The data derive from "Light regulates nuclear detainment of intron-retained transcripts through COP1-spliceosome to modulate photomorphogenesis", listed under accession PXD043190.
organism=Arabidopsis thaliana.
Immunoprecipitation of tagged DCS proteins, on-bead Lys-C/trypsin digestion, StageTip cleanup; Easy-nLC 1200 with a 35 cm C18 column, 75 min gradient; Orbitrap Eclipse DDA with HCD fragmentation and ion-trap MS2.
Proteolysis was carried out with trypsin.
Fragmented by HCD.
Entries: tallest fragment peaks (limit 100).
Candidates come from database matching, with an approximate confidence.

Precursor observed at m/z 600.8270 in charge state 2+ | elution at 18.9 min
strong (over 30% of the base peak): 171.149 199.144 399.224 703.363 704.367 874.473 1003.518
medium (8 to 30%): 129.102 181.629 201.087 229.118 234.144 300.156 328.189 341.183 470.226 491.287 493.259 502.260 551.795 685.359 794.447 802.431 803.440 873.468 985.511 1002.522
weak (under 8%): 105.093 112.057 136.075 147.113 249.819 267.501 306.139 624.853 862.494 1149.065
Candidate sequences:
  VVEAVPDKESK (prob. 99%)
PTMs: none | Share of listed intensity explained: 52% | Bonds covered: 7 of 10 | Measured neutral mass: 1199.639 Da
Ions assigned:
  129.102 y1-H2O
  147.113 y1
  171.149 a2
  199.144 b2
  201.087 internal EA
  229.118 internal VE
  234.144 y2
  300.156 internal VEA
  328.189 b3
  341.183 internal PDK
  399.224 b4
  470.226 internal PDKE
  491.287 y4
  703.363 y6
  802.431 y7
  873.468 y8